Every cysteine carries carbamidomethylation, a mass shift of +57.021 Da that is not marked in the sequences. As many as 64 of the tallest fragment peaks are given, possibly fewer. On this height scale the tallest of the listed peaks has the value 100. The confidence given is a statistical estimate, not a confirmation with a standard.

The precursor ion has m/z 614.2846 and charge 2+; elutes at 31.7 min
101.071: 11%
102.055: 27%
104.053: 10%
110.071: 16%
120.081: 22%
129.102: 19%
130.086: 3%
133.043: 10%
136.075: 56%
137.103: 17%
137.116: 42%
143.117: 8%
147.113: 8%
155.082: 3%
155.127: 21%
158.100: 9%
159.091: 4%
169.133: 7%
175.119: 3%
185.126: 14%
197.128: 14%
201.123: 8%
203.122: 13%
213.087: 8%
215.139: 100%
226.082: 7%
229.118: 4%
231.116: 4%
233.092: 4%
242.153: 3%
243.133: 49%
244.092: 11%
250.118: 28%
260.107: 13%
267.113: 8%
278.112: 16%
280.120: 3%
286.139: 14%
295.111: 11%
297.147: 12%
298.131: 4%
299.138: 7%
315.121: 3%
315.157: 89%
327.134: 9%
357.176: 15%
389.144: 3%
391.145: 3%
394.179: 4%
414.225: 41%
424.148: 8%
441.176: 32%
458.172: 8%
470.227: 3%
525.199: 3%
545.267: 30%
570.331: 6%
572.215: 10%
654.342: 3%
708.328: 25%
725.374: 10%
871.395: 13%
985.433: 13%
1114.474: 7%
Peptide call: LENYYMVCK[+8.0142], 0.99
Modifications: a heavy SILAC label on K9
Formula: C48[13C]6H82N10[15N]2O16S2
From protein: ATP-dependent RNA helicase DDX55 (DDX55, Q8NHQ9)
Measured neutral mass: 1226.555 Da
Identified fragments: y1 +K[+8.0142] 155.127, y2 +C 315.157, y3 +V 414.225, y4 +M 545.267, y5 +Y 708.328, y6 +Y 871.395, y7 +N 985.433, y8 +E 1114.474, b2 +LE 243.133, b3 +N 357.176, y1-H2O 137.116, y2-H2O 297.147, y2-NH3 298.131, a2 215.139, int. MV-CO 203.122, int. EN-H2O 226.082, int. MV 231.116, int. EN 244.092, int. NY-CO 250.118, int. VC 260.107, int. NY 278.112, int. YM 295.111, int. YY-CO 299.138, int. YY 327.134, int. MVC 391.145, int. YMV 394.179, int. NYY 441.176, int. YYM 458.172, int. NYYM 572.215, immonium E 102.055, immonium M 104.053, immonium C(cam) 133.043, immonium Y 136.075

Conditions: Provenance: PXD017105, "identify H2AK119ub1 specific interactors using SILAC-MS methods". The analysed material came from Homo sapiens. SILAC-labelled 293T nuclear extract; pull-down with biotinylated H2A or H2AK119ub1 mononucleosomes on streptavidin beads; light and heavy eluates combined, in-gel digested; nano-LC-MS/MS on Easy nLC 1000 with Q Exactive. Sample conditions: strain: HEK293T; material: nuclear extract pull-down; extract: mononucleosome pull-down, in-gel digest; bait: H2AK119ub1 mononucleosome and unmodified H2A mononucleosome mixed. Proteolytic enzyme: trypsin. Precursors were fragmented using HCD; instrument: Q Exactive.